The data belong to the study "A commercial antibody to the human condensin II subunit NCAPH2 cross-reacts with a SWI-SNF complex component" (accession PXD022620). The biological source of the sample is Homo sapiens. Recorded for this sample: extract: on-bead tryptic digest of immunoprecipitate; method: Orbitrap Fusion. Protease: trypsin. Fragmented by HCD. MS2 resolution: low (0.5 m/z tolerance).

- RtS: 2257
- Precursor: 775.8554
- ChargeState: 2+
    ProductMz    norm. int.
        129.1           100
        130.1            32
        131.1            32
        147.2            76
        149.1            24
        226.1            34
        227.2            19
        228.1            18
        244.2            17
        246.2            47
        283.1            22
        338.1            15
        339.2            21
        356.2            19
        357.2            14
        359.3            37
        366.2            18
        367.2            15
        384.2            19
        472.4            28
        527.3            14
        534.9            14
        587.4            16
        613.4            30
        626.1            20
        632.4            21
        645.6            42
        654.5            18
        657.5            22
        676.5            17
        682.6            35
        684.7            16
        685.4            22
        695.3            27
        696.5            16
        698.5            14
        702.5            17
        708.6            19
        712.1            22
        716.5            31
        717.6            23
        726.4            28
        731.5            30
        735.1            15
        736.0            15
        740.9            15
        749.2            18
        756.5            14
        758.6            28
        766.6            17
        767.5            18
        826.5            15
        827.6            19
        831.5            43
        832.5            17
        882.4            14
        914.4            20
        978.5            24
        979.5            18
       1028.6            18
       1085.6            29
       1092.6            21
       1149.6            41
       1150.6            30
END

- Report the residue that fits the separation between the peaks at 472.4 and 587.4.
  The observed gap, 115.0, agrees with the residue mass of aspartate (D), 115.0.

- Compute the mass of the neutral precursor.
  (m/z − 1.00728) × 2 = 1549.696 Da.

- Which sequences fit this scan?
  ENGTGNM(ox)DEDLLVK
Est. probability: 0.99
Lower-ranked matches: none in contention

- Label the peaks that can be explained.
  y1-H2O (129.1), y1 (147.2), y2 (246.2), y7 (831.5), y10 (1149.6), y3 (359.3), b2-H2O (226.1), y6 (716.5), y10 M+1 (1150.6), y4 (472.4), y8 (978.5), b3-H2O (283.1), y9 (1092.6), y11^2 (626.1), b4-H2O (384.2), y8 M+1 (979.5), y12^2 (654.5), b2 (244.2), y7 M+1 (832.5), y5 (587.4), y6-H2O (698.5)

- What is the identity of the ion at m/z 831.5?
  m/z 831.5 is y7: the last 7 residues (DEDLLVK), charge 1+.

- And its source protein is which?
  Condensin-2 complex subunit D3 (NCAPD3, P42695), residues 842 to 855.

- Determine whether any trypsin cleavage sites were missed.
  It has none.